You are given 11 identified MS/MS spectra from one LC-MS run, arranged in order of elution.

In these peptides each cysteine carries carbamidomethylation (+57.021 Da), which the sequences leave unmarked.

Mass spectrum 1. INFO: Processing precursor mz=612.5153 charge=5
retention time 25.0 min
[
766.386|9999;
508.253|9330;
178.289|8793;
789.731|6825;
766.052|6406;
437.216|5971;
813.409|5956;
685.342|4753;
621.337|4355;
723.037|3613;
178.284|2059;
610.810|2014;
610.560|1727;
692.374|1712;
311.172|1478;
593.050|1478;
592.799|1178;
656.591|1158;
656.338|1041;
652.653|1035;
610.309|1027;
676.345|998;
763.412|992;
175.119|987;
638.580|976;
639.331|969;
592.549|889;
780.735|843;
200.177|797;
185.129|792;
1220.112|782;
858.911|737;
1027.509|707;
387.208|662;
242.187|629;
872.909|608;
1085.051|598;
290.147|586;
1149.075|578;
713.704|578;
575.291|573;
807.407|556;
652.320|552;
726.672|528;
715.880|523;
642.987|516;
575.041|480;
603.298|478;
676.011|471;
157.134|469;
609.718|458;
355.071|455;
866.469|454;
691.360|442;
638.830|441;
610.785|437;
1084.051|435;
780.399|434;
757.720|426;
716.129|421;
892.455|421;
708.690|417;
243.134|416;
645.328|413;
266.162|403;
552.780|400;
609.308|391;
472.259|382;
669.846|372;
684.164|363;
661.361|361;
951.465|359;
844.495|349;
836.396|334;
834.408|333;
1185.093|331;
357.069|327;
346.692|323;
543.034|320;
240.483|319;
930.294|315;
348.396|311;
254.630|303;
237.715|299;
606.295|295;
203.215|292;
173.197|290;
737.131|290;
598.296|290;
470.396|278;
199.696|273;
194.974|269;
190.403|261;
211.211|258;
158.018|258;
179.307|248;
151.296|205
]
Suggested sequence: HKAGEHIGICSVCSAHPLVIEAALAFDR (very high)
Assignments: 157.134 = int AL-CO; 175.119 = y1; 185.129 = int AL; 243.134 = int IE; 254.630 = y4 2+; 266.162 = b2; 290.147 = y2; 311.172 = y5 2+; 346.692 = y6 2+; 387.208 = b7 2+; 437.216 = y3; 472.259 = b9 2+; 508.253 = y4; 621.337 = y5; 645.328 = b12 2+; 652.320 = b18 3+; 652.653 = b18 3+ iso1; 685.342 = b19 3+; 692.374 = y6; 723.037 = b20 3+; 763.412 = y7; 766.052 = b21 3+; 766.386 = b21 3+ iso1; 789.731 = b22 3+; 813.409 = b23 3+; 872.909 = b16 2+; 892.455 = y8; 1027.509 = b19 2+; 1084.051 = b20 2+

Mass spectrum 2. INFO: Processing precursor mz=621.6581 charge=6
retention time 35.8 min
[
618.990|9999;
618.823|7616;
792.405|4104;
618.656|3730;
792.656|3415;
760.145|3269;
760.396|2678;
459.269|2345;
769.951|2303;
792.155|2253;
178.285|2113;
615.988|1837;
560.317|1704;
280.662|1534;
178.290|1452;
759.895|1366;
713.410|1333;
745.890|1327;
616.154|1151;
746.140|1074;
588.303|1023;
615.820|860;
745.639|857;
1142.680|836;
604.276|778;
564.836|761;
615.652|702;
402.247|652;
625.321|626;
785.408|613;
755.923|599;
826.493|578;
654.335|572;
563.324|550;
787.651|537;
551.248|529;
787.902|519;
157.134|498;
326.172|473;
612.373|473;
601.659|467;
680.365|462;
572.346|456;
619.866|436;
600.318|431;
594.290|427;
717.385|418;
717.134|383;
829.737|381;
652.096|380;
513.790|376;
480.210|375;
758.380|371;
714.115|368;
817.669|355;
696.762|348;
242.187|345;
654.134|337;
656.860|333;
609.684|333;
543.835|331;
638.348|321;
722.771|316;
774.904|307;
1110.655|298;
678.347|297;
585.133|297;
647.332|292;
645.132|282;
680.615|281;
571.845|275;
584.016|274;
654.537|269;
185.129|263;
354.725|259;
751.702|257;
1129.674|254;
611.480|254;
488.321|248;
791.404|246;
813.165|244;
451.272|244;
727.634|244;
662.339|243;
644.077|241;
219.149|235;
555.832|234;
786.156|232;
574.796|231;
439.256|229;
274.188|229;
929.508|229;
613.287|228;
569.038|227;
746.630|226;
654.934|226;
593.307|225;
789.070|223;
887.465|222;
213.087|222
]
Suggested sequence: LAHQERPTAGSTLWLHLAENQLHLFDGETGQRV (high)
Assignments: 157.134 = a2; 185.129 = b2; 274.188 = y2; 280.662 = y5 2+; 402.247 = y3; 459.269 = y4; 560.317 = y5; 574.796 = b11 2+; 600.318 = b16 3+; 618.656 = prec-H2O 6+; 618.823 = prec-NH3 6+; 618.990 = prec-NH3 6+ iso1; 625.321 = b12 2+; 717.385 = b6-H2O; 774.904 = b14 2+; 785.408 = b21 3+

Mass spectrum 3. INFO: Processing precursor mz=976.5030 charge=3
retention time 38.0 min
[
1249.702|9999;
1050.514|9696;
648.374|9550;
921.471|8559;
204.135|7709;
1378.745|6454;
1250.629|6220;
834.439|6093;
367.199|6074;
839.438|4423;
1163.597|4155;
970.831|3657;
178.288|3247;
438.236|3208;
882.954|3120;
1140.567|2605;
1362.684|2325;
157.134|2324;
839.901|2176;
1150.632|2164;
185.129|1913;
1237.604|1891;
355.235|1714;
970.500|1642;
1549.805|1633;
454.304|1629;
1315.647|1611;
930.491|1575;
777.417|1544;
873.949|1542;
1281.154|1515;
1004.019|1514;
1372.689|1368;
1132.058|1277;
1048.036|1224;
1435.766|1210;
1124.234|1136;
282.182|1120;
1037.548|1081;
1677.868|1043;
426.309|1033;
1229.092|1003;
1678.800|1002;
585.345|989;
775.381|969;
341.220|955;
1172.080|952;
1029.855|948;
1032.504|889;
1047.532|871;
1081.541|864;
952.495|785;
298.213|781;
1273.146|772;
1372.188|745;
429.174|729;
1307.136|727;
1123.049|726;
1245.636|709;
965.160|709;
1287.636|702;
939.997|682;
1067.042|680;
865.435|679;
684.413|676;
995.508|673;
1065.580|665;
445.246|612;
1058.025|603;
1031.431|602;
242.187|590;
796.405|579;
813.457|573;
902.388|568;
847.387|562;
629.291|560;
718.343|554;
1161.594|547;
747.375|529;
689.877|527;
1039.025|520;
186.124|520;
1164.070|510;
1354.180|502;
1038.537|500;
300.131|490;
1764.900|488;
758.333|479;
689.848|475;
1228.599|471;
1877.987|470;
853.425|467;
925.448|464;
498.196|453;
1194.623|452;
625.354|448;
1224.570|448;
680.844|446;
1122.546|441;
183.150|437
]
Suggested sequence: AIIGVMVESHLVEGNQSLESGEPLAYGK (very high)
Assignments: 157.134 = a2; 185.129 = b2; 186.124 = y2-H2O; 204.135 = y2; 282.182 = int PLA; 298.213 = b3; 300.131 = int GNQ; 355.235 = b4; 367.199 = y3; 426.309 = a5; 429.174 = int EGNQ; 438.236 = y4; 445.246 = int PLAY; 454.304 = b5; 585.345 = b6; 625.354 = b12 2+; 648.374 = y6; 680.844 = y13-H2O 2+; 684.413 = b7; 689.848 = y13 2+; 689.877 = b13 2+; 775.381 = y15 2+; 777.417 = y7; 813.457 = b8; 834.439 = y8; 839.438 = b16 2+; 839.901 = y16 2+; 873.949 = b17-H2O 2+; 882.954 = b17 2+; 921.471 = y9; 930.491 = b18-H2O 2+; 970.500 = prec-H2O 3+; 970.831 = prec-NH3 3+; 995.508 = b19-NH3 2+; 1004.019 = b19 2+; 1032.504 = y10-H2O; 1037.548 = b10; 1038.537 = b20-H2O 2+; 1039.025 = b20-NH3 2+; 1047.532 = b20 2+; 1048.036 = b20 2+ iso1; 1050.514 = y10; 1058.025 = y20 2+; 1067.042 = b21-H2O 2+; 1122.546 = y21 2+; 1123.049 = y21 2+ iso1; 1132.058 = b22-NH3 2+; 1140.567 = b22 2+; 1150.632 = b11; 1163.597 = y11; 1172.080 = y22 2+; 1228.599 = y23-H2O 2+; 1229.092 = y23-NH3 2+; 1237.604 = y23 2+; 1245.636 = b24 2+; 1249.702 = b12; 1250.629 = y12; 1281.154 = b25 2+; 1307.136 = y25-NH3 2+; 1315.647 = y25 2+; 1354.180 = b26-NH3 2+; 1362.684 = b26 2+; 1372.188 = y26 2+; 1372.689 = y26 2+ iso1; 1378.745 = b13; 1435.766 = b14; 1549.805 = b15; 1677.868 = b16; 1678.800 = y16; 1764.900 = b17; 1877.987 = b18

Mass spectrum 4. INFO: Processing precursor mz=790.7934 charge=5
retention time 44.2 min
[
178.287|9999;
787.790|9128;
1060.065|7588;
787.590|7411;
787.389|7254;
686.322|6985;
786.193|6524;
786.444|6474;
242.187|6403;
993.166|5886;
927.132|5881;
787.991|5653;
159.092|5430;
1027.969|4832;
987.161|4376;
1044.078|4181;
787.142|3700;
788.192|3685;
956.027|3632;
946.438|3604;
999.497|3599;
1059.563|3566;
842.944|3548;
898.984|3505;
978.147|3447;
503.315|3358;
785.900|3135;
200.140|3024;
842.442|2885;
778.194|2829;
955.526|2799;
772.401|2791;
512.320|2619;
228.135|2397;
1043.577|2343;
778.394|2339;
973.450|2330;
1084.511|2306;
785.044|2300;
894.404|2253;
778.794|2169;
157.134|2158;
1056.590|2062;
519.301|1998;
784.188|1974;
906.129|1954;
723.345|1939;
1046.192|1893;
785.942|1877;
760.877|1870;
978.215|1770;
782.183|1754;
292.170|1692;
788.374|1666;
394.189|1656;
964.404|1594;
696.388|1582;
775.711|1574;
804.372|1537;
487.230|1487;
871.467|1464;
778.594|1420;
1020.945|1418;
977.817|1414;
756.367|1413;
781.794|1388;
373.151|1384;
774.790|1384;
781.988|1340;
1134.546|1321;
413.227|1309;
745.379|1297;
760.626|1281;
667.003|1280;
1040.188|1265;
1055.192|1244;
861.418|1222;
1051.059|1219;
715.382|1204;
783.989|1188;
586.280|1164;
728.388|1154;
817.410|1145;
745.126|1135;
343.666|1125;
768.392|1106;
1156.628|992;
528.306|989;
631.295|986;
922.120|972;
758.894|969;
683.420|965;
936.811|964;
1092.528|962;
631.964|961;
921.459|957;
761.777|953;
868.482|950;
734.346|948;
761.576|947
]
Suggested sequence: RLPELM[Oxidation]SLLRDDDILILTADHGCDPTWTGTDHTR (high)
Assignments: 159.092 = Imm-W; 343.666 = y6 2+; 394.189 = y7 2+; 413.227 = y3; 487.230 = y8 2+; 586.280 = y10 2+; 686.322 = y6; 728.388 = b12 2+; 785.900 = b13 2+; 787.389 = prec-NH3 5+; 787.590 = prec-NH3 5+ iso1; 787.790 = prec-NH3 5+ iso2; 787.991 = prec-NH3 5+ iso3; 842.442 = b14 2+; 842.944 = b14 2+ iso1; 898.984 = b15 2+; 927.132 = b24 3+; 955.526 = b16 2+; 956.027 = b16 2+ iso1; 964.404 = y17 2+; 973.450 = y8; 993.166 = b26 3+; 1020.945 = y18 2+; 1055.192 = b27 3+

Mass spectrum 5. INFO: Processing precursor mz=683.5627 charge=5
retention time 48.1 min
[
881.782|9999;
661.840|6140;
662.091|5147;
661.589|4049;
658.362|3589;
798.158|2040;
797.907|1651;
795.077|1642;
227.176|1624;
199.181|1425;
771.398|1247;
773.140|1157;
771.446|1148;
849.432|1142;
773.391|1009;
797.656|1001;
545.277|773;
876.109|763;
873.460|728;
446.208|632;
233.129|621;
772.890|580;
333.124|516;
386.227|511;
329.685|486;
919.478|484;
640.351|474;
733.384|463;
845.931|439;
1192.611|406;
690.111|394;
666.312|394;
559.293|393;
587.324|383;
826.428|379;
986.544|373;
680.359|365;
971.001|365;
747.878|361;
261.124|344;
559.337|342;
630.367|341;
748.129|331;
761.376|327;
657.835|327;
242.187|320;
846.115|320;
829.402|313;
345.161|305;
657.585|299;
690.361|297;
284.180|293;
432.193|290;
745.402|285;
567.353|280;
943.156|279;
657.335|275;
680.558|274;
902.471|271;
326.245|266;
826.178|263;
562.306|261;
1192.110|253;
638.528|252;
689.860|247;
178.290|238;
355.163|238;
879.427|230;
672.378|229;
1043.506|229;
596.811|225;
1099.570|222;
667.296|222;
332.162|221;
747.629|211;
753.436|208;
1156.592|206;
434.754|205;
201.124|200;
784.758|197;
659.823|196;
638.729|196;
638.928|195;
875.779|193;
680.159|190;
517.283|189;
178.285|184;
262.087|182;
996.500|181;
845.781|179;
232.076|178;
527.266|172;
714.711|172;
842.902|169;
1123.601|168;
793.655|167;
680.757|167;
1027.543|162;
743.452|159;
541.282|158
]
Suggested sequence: ILVTCALPYANGSIHLGHMLEHIQADVWVR (very high)
Assignments: 199.181 = a2; 201.124 = int VT; 227.176 = b2; 232.076 = int CA; 233.129 = int PY-CO; 261.124 = int PY; 262.087 = int TC; 326.245 = b3; 332.162 = int PYA; 333.124 = int TCA; 345.161 = int CAL; 432.193 = int VTCA; 446.208 = int TCAL; 545.277 = y13 3+; 559.337 = y4; 562.306 = y9 2+; 587.324 = b5; 630.367 = a6; 640.351 = b6-H2O; 657.335 = y5-NH3; 658.362 = b6; 680.159 = prec-NH3 5+; 680.359 = prec-NH3 5+ iso1; 680.558 = prec-NH3 5+ iso2; 680.757 = prec-NH3 5+ iso3; 733.384 = y19 3+; 743.452 = a7; 745.402 = y6; 753.436 = b7-H2O; 771.398 = y20 3+; 771.446 = b7; 795.077 = y21 3+; 845.931 = y14 2+; 849.432 = y22 3+; 873.460 = y7; 881.782 = y23 3+; 902.471 = y15 2+; 919.478 = y24 3+; 943.156 = y25 3+; 971.001 = y16 2+; 986.544 = y8; 996.500 = y26 3+; 1027.543 = y17 2+; 1099.570 = y19 2+; 1123.601 = y9; 1156.592 = y20 2+; 1192.110 = y21 2+; 1192.611 = y21 2+ iso1

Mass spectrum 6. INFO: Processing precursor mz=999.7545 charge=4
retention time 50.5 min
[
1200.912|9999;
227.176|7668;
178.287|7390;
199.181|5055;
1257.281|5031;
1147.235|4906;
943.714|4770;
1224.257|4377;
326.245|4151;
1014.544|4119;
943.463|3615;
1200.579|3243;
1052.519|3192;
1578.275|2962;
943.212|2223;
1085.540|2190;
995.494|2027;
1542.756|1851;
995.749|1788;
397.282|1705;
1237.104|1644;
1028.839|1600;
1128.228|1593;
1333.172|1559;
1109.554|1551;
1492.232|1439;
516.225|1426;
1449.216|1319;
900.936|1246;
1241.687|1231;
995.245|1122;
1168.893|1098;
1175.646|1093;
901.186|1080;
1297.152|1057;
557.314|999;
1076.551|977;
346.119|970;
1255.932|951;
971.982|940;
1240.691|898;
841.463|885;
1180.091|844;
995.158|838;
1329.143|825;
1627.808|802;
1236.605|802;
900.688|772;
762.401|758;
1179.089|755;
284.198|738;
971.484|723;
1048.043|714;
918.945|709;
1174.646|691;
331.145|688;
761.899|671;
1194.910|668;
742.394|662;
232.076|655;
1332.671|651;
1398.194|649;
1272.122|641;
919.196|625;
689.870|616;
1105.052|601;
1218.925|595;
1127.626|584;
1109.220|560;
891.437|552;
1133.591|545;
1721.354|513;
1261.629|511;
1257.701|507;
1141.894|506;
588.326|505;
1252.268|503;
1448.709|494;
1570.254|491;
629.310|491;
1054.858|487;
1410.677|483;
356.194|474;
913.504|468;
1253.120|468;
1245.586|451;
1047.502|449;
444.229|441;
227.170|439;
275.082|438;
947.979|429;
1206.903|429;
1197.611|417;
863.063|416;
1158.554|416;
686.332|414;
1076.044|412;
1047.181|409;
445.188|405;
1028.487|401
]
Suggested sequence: IIVACGGAVATSTMAAEEIKELCQNHNIPVELIQCR (very high)
Assignments: 199.181 = a2; 227.176 = b2; 232.076 = int AC; 275.082 = int CGG; 284.198 = int IVA; 326.245 = b3; 331.145 = int VAC; 346.119 = int ACGG; 397.282 = b4; 444.229 = int IVAC; 516.225 = int LCQN; 557.314 = b5; 689.870 = y11 2+; 742.394 = b8; 841.463 = b9; 943.212 = y34 4+; 943.463 = y34 4+ iso1; 943.714 = y34 4+ iso2; 971.484 = y35 4+; 995.158 = y25 3+; 995.245 = prec-H2O 4+; 995.494 = prec-NH3 4+; 995.749 = prec-NH3 4+ iso1; 1014.544 = y8; 1028.839 = y26 3+; 1052.519 = y27 3+; 1076.044 = y17 2+; 1076.551 = y17 2+ iso1; 1085.540 = y28 3+; 1109.220 = y29 3+; 1109.554 = y29 3+ iso1; 1127.626 = y9; 1128.228 = y30 3+; 1147.235 = y31 3+; 1200.579 = y32 3+; 1200.912 = y32 3+ iso1; 1224.257 = y33 3+; 1253.120 = y20-NH3 2+; 1257.281 = y34 3+; 1261.629 = y20 2+; 1297.152 = y21 2+; 1332.671 = b14; 1398.194 = y23 2+; 1448.709 = y24 2+; 1449.216 = y24 2+ iso1; 1492.232 = y25 2+; 1542.756 = y26 2+; 1578.275 = y27 2+; 1627.808 = y28 2+

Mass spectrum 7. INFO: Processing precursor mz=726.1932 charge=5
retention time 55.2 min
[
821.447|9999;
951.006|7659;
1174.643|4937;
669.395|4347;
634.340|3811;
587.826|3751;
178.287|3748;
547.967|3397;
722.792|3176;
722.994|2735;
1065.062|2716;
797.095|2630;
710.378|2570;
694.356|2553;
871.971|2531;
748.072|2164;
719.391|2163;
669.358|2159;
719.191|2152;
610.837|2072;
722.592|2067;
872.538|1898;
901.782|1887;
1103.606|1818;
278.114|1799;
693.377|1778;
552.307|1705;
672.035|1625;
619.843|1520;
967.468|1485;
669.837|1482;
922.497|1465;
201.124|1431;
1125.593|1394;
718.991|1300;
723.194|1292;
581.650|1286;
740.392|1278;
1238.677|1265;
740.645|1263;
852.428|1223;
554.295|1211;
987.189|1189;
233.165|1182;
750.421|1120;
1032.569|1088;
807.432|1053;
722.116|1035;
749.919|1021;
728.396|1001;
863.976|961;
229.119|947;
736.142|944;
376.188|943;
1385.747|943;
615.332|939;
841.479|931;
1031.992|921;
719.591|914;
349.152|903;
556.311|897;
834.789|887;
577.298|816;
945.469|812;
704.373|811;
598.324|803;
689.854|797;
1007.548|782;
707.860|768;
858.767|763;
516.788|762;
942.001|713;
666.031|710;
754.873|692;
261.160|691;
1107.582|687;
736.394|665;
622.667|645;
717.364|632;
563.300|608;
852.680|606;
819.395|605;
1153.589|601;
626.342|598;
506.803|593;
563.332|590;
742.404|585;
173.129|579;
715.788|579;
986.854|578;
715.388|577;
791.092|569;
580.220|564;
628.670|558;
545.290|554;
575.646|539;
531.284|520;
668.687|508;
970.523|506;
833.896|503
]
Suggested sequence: KVAEQIPNGSTLFIDIGTTPEAVAHALLNHSNLR (high)
Assignments: 201.124 = int ID-CO; 229.119 = int ID; 233.165 = int LF-CO; 261.160 = int LF; 376.188 = int FID; 547.967 = y15 3+; 554.295 = b11-H2O 2+; 556.311 = b5; 563.300 = b11 2+; 581.650 = y16 3+; 587.826 = y10 2+; 610.837 = b12-H2O 2+; 615.332 = y17 3+; 619.843 = b12 2+; 626.342 = y5; 634.340 = y18 3+; 669.395 = b6; 672.035 = y19 3+; 693.377 = b13 2+; 710.378 = y20 3+; 722.592 = prec-H2O 5+; 722.792 = prec-NH3 5+; 722.994 = prec-NH3 5+ iso1; 723.194 = prec-NH3 5+ iso2; 748.072 = y21 3+; 749.919 = b14 2+; 750.421 = b14 2+ iso1; 797.095 = y22 3+; 807.432 = b15 2+; 821.447 = y15 2+; 834.789 = y23 3+; 863.976 = b16 2+; 871.971 = y16 2+; 922.497 = y17 2+; 942.001 = y18-H2O 2+; 951.006 = y18 2+; 986.854 = y28 3+; 987.189 = y28 3+ iso1; 1007.548 = y19 2+; 1065.062 = y20 2+; 1107.582 = b11-H2O; 1125.593 = b11; 1174.643 = y10; 1238.677 = b12; 1385.747 = b13

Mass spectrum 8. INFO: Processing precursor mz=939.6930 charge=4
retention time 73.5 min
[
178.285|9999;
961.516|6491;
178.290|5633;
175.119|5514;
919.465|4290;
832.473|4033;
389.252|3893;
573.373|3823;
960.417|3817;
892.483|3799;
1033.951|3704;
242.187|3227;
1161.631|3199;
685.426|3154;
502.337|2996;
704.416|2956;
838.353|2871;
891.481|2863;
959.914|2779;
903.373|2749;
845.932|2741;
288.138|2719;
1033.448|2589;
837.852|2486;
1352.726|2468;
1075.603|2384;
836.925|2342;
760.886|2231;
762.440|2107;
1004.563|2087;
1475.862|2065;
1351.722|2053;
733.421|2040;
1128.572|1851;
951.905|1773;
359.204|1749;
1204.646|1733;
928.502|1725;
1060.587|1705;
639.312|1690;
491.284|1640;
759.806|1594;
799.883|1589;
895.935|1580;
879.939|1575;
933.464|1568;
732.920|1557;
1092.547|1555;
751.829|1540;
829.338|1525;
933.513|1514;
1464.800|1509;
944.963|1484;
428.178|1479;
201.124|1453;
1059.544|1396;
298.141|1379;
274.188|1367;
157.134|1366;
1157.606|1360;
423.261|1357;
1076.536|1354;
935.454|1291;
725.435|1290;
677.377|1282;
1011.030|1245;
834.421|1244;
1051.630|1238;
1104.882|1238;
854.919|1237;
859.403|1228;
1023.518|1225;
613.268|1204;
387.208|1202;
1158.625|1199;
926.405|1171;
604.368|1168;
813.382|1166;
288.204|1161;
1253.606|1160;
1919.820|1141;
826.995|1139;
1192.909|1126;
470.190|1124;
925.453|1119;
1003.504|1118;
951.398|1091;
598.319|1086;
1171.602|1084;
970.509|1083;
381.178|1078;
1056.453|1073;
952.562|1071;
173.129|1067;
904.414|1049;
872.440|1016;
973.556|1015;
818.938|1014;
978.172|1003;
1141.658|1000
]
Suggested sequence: GVMVLDDEDRENEGDMIFPAETMTVEQMALTIR (very high)
Assignments: 175.119 = y1; 288.138 = b3; 288.204 = y2; 298.141 = int PAE; 387.208 = b4; 389.252 = y3; 502.337 = y4; 573.373 = y5; 704.416 = y6; 751.829 = b13 2+; 829.338 = b15-NH3 2+; 832.473 = y7; 836.925 = y15-H2O 2+; 837.852 = b15 2+; 838.353 = b15 2+ iso1; 845.932 = y15 2+; 903.373 = b16 2+; 919.465 = y16 2+; 951.398 = b17-NH3 2+; 951.905 = b17-NH3 2+ iso1; 959.914 = b17 2+; 960.417 = b17 2+ iso1; 961.516 = y8; 1033.448 = b18 2+; 1033.951 = b18 2+ iso1; 1060.587 = y9; 1161.631 = y10

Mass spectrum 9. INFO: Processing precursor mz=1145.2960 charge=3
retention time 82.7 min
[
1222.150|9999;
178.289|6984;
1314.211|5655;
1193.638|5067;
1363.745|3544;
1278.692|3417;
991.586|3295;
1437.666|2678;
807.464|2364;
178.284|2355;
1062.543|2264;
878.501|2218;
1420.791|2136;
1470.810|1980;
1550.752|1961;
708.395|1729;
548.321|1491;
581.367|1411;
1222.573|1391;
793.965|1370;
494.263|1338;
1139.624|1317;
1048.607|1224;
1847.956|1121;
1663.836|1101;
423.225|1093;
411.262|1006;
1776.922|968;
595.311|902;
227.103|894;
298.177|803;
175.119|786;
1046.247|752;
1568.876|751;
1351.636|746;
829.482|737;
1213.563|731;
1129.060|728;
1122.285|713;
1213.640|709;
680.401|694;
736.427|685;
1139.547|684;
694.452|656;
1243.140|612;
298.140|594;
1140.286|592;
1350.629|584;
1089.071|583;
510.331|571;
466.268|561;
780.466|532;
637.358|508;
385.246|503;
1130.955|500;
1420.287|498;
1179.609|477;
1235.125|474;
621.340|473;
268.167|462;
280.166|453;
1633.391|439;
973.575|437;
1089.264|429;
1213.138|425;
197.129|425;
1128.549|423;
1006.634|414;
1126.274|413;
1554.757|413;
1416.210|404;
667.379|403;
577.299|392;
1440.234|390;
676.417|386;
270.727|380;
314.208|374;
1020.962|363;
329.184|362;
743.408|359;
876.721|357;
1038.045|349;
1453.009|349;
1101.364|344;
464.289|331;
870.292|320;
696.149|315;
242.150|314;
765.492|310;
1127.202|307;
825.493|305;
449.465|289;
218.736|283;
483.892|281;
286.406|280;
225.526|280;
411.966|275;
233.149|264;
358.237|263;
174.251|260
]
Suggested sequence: APEPVTLVAIGPLTNIALLLSQCPECKPYIR (very high)
Assignments: 175.119 = y1; 197.129 = int PV; 227.103 = int PE; 242.150 = int AIG; 268.167 = int IGP; 280.166 = int PVT-H2O; 298.140 = b3; 298.177 = int PVT; 314.208 = int VTL; 329.184 = int LTN; 385.246 = int TLVA; 411.262 = int PVTL; 423.225 = int PEPV; 466.268 = a5; 494.263 = b5; 510.331 = int PVTLV; 548.321 = y4; 577.299 = b6-H2O; 581.367 = int PVTLVA; 595.311 = b6; 637.358 = int PEPVTL; 676.417 = y5; 680.401 = a7; 708.395 = b7; 807.464 = b8; 878.501 = b9; 973.575 = b10-H2O; 991.586 = b10; 1038.045 = y17 2+; 1046.247 = y28 3+; 1048.607 = b11; 1062.543 = y8; 1089.264 = y29 3+; 1139.624 = prec-NH3 3+; 1193.638 = y20 2+; 1213.138 = y21-H2O 2+; 1213.640 = y21-NH3 2+; 1222.150 = y21 2+; 1222.573 = y9; 1278.692 = y22 2+; 1314.211 = y23 2+; 1350.629 = y10; 1351.636 = y10 iso1; 1363.745 = y24 2+; 1420.287 = y25 2+; 1437.666 = y11; 1470.810 = y26 2+; 1550.752 = y12; 1568.876 = y28 2+; 1633.391 = y29 2+; 1663.836 = y13; 1776.922 = y14; 1847.956 = y15

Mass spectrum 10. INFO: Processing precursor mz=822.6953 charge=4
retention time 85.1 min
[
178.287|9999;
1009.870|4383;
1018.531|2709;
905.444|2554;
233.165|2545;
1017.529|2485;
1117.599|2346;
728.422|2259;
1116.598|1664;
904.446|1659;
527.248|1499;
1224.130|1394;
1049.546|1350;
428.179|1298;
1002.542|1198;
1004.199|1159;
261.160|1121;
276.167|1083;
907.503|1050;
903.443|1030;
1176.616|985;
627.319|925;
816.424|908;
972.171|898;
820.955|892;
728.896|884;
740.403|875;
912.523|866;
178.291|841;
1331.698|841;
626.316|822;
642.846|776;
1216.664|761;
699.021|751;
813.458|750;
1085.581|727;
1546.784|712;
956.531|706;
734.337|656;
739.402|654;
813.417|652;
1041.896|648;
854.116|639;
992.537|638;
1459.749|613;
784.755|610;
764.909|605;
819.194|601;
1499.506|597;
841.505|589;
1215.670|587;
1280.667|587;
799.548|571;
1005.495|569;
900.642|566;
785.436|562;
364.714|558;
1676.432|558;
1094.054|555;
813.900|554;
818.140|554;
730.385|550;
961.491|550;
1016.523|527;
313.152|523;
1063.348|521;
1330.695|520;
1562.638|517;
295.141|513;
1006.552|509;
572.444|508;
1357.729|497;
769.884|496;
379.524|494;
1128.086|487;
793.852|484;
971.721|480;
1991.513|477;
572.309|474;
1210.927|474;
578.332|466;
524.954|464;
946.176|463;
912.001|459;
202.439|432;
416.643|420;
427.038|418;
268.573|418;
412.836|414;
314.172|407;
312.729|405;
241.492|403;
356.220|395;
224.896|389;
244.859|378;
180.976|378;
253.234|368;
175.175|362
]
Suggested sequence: FILSNGHASMLLYSLLHLTGYDLPLEELK (high)
Assignments: 233.165 = a2; 261.160 = b2; 364.714 = y6 2+; 642.846 = b12 2+; 728.422 = y6; 816.424 = b22 3+; 820.955 = y14 2+; 841.505 = y7; 854.116 = b23 3+; 912.001 = y16-H2O 2+; 956.531 = y8; 972.171 = y26 3+; 1002.542 = y17 2+; 1009.870 = y27 3+; 1176.616 = y10; 1224.130 = b22 2+; 1280.667 = b23 2+

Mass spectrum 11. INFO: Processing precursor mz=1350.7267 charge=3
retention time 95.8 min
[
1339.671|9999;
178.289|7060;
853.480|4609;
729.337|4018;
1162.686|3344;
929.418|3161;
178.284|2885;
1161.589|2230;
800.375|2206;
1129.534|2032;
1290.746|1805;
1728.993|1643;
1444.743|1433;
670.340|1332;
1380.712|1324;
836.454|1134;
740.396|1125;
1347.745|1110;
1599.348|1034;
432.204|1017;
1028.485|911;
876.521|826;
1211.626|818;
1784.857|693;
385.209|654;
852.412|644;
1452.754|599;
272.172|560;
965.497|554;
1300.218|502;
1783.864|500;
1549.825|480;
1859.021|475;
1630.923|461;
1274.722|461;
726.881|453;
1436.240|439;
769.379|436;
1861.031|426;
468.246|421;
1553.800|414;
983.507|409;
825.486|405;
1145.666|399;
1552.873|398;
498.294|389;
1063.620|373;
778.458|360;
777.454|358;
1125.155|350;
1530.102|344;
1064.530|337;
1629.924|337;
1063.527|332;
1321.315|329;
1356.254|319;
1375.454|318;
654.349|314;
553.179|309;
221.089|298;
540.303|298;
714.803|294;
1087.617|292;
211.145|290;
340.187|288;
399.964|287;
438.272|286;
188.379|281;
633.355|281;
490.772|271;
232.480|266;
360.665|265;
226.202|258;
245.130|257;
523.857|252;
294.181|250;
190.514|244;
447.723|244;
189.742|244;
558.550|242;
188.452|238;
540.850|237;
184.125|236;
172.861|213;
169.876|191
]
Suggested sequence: DVAVLNQLPLVQPEIVPVGATIDDTLPITVEAPEACPR (very high)
Assignments: 211.145 = int LP; 272.172 = y2; 340.187 = int PEI; 385.209 = b4; 432.204 = y3; 438.272 = int PLVQ; 468.246 = int QPEI; 498.294 = b5; 540.303 = int PITVE; 670.340 = y12 2+; 726.881 = y13 2+; 729.337 = y6; 740.396 = b7; 800.375 = y7; 825.486 = a8; 836.454 = b8-NH3; 853.480 = b8; 929.418 = y8; 1028.485 = y9; 1063.527 = y20 2+; 1063.620 = b10; 1129.534 = y10; 1145.666 = b11-NH3; 1161.589 = y22 2+; 1162.686 = b11; 1290.746 = b12; 1339.671 = y12; 1380.712 = y26 2+; 1436.240 = y27-NH3 2+; 1444.743 = y27 2+; 1452.754 = y13; 1553.800 = y14; 1599.348 = y30 2+; 1629.924 = b15; 1630.923 = b15 iso1; 1728.993 = b16; 1783.864 = y16; 1784.857 = y16 iso1

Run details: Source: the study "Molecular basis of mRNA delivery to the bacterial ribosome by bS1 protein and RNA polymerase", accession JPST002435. In terms of species, the sample is from Escherichia coli. Cleaved with trypsin. Instrument: Orbitrap Fusion Lumos; fragmentation: HCD.